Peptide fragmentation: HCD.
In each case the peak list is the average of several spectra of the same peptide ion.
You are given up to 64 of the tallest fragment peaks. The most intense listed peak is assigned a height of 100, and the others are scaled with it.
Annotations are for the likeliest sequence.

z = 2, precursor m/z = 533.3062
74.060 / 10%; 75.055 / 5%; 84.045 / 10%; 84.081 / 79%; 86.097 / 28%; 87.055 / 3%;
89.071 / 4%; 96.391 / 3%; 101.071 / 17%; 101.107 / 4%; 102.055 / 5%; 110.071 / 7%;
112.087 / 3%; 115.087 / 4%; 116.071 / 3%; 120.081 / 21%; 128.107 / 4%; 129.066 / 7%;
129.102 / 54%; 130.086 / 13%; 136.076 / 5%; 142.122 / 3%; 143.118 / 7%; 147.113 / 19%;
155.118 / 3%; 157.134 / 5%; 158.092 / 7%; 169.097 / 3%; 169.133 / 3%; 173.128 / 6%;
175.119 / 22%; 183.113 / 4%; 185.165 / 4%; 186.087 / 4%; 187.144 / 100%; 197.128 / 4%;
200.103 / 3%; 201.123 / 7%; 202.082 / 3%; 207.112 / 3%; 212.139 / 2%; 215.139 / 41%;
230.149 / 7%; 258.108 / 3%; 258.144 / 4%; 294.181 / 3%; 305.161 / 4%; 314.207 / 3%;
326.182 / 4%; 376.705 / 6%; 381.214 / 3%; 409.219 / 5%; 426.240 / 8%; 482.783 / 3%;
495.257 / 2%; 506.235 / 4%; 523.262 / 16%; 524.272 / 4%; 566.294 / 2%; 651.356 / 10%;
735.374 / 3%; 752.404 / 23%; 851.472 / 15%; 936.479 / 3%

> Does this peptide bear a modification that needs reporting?
No modifications to list.

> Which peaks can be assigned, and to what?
{"175.12": "y1 +R", "409.22": "y3 +SF", "523.26": "y4 +N", "651.36": "y5 +K", "326.18": "y5++", "752.40": "y6 +T", "376.71": "y6++", "851.47": "y7 +V", "426.24": "y7++", "482.78": "y8++ +L", "215.14": "b2 +TL", "314.21": "b3 +V", "158.09": "y1-NH3", "305.16": "y2-NH3", "506.24": "y4-NH3", "735.37": "y6-NH3", "197.13": "b2-H2O", "74.06": "a1", "187.14": "a2", "173.13": "VT-CO internal", "183.11": "VT-H2O internal", "201.12": "VT internal", "202.08": "NS internal", "212.14": "TK-H2O internal", "230.15": "TK internal", "84.08": "imm. K-NH3", "86.10": "imm. L/I", "87.06": "imm. N", "101.11": "imm. K", "112.09": "imm. R-NH3", "120.08": "imm. F", "524.27": "y4 M+1"}

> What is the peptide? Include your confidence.
#1 TLVTKNSFR | 0.99

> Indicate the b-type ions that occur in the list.
b2 and b3.

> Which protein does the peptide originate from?
Formate acetyltransferase 1 (pflB, P09373), residues 348 to 356; the same sequence is also encoded elsewhere (other genes: 1).

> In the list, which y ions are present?
y1, y3, y4, y5, y6, y7 and y8.